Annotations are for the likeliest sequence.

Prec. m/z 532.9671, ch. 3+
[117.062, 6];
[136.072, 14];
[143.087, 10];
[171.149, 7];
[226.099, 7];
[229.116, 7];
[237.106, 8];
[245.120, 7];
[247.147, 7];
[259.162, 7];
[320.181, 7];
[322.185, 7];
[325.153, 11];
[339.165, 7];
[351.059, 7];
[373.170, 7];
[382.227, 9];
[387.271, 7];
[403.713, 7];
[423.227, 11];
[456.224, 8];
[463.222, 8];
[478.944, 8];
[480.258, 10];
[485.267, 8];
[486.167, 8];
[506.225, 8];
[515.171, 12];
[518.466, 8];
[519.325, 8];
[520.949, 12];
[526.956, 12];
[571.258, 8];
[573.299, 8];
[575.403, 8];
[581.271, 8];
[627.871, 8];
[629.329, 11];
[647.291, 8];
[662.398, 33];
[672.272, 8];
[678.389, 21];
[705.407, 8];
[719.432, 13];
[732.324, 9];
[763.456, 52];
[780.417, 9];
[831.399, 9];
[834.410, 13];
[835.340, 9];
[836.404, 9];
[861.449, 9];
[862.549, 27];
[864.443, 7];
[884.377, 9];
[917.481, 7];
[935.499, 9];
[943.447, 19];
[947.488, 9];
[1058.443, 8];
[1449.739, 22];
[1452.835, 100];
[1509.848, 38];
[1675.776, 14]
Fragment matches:
662.398	y6
763.456	y7
382.227	y7(2+)
862.549	y8
627.871	y11(2+)
678.389	y12(2+)
1452.835	y13
1509.848	y14
834.410	b8
935.499	b9
325.153	b4-H2O
917.481	b9-H2O
117.062	a2
526.956	parent-H2O(3+)
463.222	int(PTTY)
Peptide call: SGPTTYKVTSTLTIK (almost certain)
Modifications: none
Molecular formula: C71H121N17O24
Theoretical neutral mass: 1595.8770 Da
Precursor error: +1.5 ppm
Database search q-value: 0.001
Neutral mass: 1595.879 Da

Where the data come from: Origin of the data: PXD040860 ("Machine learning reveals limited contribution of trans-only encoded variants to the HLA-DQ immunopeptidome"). The sample analysed here came from Homo sapiens. Experimental condition: run type: fraction series; strain: IHW09093; material: HLA-homozygous B lymphoblastoid cells; medium: RPMI with 15% fetal bovine serum and sodium pyruvate; extract: HLA-DQ-bound peptides (SPVL3 antibody affinity eluate); fraction: RP-HPLC fraction 19. Keep in mind that nobody digested this sample with a protease before measuring it. Spectra were acquired on TripleTOF 5600.